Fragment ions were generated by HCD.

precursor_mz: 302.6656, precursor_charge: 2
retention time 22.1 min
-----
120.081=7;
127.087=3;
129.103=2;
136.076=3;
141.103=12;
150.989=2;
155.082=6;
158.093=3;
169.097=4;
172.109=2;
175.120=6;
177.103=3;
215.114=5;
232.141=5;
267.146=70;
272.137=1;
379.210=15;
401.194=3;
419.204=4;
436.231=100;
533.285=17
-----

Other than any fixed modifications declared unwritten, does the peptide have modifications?
No, there is none to report.

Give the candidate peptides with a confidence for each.
- APGFGR (0.99)

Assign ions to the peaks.
175.12 y1 | 232.14 y2 | 379.21 y3 | 436.23 y4 | 533.29 y5 | 267.15 y5^2 | 169.10 b2 | 158.09 y1-NH3 | 215.11 y2-NH3 | 419.20 y4-NH3 | 141.10 a2 | 127.09 internal PG-CO | 155.08 internal PG | 120.08 immonium F

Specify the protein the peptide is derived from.
Brain-enriched guanylate kinase-associated protein (BEGAIN, Q9BUH8), residues 365 to 370 (not unique: other genes encoding it, 1).

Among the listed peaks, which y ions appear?
y1, y2, y3, y4 and y5.

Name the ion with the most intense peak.
m/z 436.231, ion y4, the last 4 residues (GFGR), charge 1+.

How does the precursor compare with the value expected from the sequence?
Theoretical m/z 302.6637; mass error +6.2 ppm.